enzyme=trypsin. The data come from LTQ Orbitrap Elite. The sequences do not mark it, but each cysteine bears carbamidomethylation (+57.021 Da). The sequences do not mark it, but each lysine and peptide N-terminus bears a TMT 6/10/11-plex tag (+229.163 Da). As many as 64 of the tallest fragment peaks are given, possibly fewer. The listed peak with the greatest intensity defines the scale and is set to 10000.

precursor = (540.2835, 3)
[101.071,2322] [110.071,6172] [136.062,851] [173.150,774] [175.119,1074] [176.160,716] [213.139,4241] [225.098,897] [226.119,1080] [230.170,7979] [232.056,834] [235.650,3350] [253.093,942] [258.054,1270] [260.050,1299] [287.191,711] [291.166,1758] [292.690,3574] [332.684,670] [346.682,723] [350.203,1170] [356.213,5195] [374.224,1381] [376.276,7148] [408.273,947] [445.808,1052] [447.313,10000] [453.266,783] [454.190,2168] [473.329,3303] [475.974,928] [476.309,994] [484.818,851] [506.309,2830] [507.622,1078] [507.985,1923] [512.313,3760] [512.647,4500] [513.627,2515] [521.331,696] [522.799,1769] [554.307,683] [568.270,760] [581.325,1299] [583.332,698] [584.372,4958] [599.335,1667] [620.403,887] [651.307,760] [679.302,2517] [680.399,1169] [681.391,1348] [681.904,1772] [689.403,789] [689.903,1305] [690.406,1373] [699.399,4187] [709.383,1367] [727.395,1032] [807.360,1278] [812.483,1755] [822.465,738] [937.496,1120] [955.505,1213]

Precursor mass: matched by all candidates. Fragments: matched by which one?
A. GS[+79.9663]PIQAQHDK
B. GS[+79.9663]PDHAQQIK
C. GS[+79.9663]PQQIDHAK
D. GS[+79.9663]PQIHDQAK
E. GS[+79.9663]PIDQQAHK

GS[+79.9663]PQQIDHAK (C).

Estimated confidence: 99%
Peak assignments: {"101.07": "imm Q", "110.07": "imm H", "225.10": "internal-DH-CO", "226.12": "internal-PQ", "230.17": "cleaved tag", "253.09": "internal-DH", "287.19": "b1", "292.69": "y3²⁺", "350.20": "y4²⁺", "356.21": "b2-H3PO4", "376.28": "y1", "447.31": "y2", "453.27": "b3-H3PO4", "454.19": "b2", "507.62": "precursor-H3PO4³⁺", "581.33": "b4-H3PO4", "583.33": "y8²⁺", "584.37": "y3", "651.31": "a4", "679.30": "b4", "681.39": "y4-H2O", "699.40": "y4", "709.38": "b5-H3PO4", "807.36": "b5", "812.48": "y5", "822.47": "b6-H3PO4", "937.50": "b7-H3PO4"}